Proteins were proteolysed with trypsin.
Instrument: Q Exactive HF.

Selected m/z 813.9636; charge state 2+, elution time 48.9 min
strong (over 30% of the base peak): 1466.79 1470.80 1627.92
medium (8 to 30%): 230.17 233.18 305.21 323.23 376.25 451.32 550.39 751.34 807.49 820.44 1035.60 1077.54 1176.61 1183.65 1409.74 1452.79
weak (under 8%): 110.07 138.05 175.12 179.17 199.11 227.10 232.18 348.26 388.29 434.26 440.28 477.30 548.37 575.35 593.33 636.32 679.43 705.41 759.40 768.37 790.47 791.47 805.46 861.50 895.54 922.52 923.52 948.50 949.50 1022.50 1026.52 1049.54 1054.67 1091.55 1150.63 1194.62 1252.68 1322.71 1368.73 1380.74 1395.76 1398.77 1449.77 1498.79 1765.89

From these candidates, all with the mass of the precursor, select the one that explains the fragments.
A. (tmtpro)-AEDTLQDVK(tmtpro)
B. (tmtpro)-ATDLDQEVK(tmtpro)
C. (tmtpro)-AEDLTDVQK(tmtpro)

Best fit: B

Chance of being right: 99%
Ion assignments:
* 451.32 = y_1+
* 550.39 = y_2+
* 679.43 = y_3+
* 807.49 = y_4+
* 922.52 = y_5+
* 1035.60 = y_6+
* 1150.63 = y_7+
* 376.25 = b_1+
* 477.30 = b_2+
* 705.41 = b_4+
* 820.44 = b_5+
* 948.50 = b_6+
* 1077.54 = b_7+
* 1176.61 = b_8+
* 790.47 = y_4-NH3+
* 348.26 = a_1+
* 1049.54 = a_7+
* 305.21 = intact tag